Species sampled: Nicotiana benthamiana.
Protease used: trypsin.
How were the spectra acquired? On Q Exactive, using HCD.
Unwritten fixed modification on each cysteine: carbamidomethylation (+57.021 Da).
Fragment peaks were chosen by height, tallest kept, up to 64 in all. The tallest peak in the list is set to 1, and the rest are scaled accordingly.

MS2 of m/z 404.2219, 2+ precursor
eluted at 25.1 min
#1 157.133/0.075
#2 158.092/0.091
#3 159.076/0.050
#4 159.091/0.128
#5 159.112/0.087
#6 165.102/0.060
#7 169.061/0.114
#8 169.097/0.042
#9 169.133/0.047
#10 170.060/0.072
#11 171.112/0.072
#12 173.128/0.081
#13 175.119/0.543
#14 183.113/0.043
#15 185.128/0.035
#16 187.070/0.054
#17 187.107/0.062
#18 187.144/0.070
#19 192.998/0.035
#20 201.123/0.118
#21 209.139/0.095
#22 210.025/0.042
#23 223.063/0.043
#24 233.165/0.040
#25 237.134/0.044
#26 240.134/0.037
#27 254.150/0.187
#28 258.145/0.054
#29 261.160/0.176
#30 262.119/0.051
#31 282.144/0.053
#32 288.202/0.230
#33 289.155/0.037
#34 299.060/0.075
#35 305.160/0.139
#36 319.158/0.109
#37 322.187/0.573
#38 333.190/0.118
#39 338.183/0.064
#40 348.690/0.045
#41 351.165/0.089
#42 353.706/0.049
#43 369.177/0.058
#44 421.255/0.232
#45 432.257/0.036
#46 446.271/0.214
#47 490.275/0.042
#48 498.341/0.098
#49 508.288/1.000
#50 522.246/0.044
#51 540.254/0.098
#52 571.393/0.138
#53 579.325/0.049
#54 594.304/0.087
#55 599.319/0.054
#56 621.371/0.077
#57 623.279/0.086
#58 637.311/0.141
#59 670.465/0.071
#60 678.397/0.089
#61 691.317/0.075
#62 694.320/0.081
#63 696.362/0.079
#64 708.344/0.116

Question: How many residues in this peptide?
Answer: 7 residues in total.

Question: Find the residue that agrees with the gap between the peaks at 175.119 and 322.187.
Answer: The two peaks differ by 147.068; this matches phenylalanine (F), residue mass 147.068.

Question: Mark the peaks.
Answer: 175.12 y1 +R, 322.19 y2 +F, 421.26 y3 +V, 508.29 y4 +S, 621.37 y5 +I, 678.40 y6 +G, 187.07 b2 +EG, 158.09 y1-NH3, 305.16 y2-NH3, 490.28 y4-H2O, 169.06 b2-H2O, 282.14 b3-H2O, 369.18 b4-H2O, 159.08 a2, 159.11 int SV-CO, 169.10 int SV-H2O, 171.11 int GI, 173.13 int IS-CO, 183.11 int IS-H2O, 187.11 int SV, 201.12 int IS, 240.13 int GIS-H2O, 258.15 int GIS

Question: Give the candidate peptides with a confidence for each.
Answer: EGISVFR
Confidence: almost certain, 99%
Other contenders: none close

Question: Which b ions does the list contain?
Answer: b2.

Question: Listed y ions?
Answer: y1, y2, y3, y4, y5 and y6.

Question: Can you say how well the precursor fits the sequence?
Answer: The calculated m/z is 404.2216, so the error is +0.7 ppm.